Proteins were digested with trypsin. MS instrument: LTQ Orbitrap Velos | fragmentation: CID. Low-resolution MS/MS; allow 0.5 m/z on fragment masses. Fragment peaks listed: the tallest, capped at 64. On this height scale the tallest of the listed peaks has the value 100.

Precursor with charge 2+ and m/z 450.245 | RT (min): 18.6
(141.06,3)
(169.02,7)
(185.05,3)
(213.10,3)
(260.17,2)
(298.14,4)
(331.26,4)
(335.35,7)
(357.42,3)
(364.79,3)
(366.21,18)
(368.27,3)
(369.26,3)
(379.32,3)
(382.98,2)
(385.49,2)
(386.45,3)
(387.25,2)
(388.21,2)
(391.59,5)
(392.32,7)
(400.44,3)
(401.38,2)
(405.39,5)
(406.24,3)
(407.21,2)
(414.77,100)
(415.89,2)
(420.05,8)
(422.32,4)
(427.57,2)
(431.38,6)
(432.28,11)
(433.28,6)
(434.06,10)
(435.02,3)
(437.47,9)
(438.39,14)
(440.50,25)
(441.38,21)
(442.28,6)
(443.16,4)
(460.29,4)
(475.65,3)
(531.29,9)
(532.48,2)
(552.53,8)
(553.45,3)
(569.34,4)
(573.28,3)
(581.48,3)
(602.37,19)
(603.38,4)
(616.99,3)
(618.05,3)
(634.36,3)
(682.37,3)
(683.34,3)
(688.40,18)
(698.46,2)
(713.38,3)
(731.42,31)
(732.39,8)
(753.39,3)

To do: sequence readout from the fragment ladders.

Given a precursor m/z of 450.245 and a charge of 2+, the neutral mass equals 898.475 Da.

With water plus a proton (19.018) as the starting point, the y ladder from the C-terminus reads:
y2 260.17: +241.15 = a gap (could be K/Q + L/I, in either order)
y3 331.26: +71.09 = A
y4 460.29: +129.03 = E
y5 531.29: +71.00 = A
y6 602.37: +71.08 = A
y7 731.42: +129.05 = E
Delta (MH+ - last y): 168.06 = a gap (could be A + P, in either order)

b ions, from the N-terminus, starting at a proton (1.007):
b2 169.02: +168.01 = a gap (could be A + P, in either order)
b3 298.14: +129.12 = E
b4 369.26: +71.12 = A
b6 569.34: +200.08 = a gap (could be A + E, or L/I + S, or T + V, in either order)
b8 753.39: +184.05 = a gap (could be A + L/I, or P + S, in either order)
From the final b ion to the whole peptide (MH+ minus water): 128.08 = K/Q

The complement of y 260.17 lies 113.07 from b 753.39: L/I

Putting the steps together: [gap 168.01]EAAEAL(K/Q). This is not a full sequence. Each L may be isoleucine.

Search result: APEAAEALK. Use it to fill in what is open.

Gap 168.01 -> AP (168.090)
Total: 898.476 Da calculated, 898.475 Da from the precursor.

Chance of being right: 0.99
Peak assignments: a2 (141.06); b2 (169.02); y2 (260.17); b3 (298.14); y3 (331.26); y7++ (366.21); b4 (369.26); y8++ (414.77); y4 (460.29); y5 (531.29); y5 13C (532.48); b6 (569.34); y6 (602.37); y6 13C (603.38); y7-H2O (713.38); y7 (731.42); y7 13C (732.39); b8 (753.39)